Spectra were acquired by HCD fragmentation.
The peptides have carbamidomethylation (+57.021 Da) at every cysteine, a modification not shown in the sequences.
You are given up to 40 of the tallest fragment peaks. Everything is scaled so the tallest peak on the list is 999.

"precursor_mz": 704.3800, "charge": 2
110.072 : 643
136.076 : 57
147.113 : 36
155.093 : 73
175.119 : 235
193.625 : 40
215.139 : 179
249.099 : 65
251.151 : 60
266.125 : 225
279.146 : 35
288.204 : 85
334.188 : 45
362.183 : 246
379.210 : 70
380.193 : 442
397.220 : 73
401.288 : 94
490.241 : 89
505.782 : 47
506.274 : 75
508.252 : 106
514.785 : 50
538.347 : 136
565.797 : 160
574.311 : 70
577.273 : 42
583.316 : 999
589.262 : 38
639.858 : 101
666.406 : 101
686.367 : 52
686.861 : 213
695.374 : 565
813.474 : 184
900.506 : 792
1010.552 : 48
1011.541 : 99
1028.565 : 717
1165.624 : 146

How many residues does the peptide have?
Length: 11 residues.

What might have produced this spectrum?
EIHQSFQHLLR (99%)

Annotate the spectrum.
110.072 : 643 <immonium H>
136.076 : 57 <?>
147.113 : 36 <?>
155.093 : 73 <?>
175.119 : 235 <y1>
193.625 : 40 <?>
215.139 : 179 <a2>
249.099 : 65 <?>
251.151 : 60 <int IH>
266.125 : 225 <int HQ>
279.146 : 35 <?>
288.204 : 85 <y2>
334.188 : 45 <?>
362.183 : 246 <b3-H2O>
379.210 : 70 <int IHQ>
380.193 : 442 <b3>
397.220 : 73 <?>
401.288 : 94 <y3>
490.241 : 89 <b4-H2O>
505.782 : 47 <y8-H2O^2+>
506.274 : 75 <y8-NH3^2+>
508.252 : 106 <b4>
514.785 : 50 <y8^2+>
538.347 : 136 <y4>
565.797 : 160 <?>
574.311 : 70 <y9-H2O^2+>
577.273 : 42 <b5-H2O>
583.316 : 999 <y9^2+>
589.262 : 38 <?>
639.858 : 101 <y10^2+>
666.406 : 101 <y5>
686.367 : 52 <?>
686.861 : 213 <?>
695.374 : 565 <parent-H2O^2+>
813.474 : 184 <y6>
900.506 : 792 <y7>
1010.552 : 48 <y8-H2O>
1011.541 : 99 <y8-NH3>
1028.565 : 717 <y8>
1165.624 : 146 <y9>

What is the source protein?
Alpha-1-antichymotrypsin (SERPINA3, P01011), residues 114 to 124.

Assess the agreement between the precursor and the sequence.
Calc. m/z 704.3782, error +2.5 ppm.

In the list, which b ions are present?
b3 and b4.

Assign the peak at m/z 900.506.
Identity of m/z 900.506: y7 - the last 7 residues (SFQHLLR), charge 1+.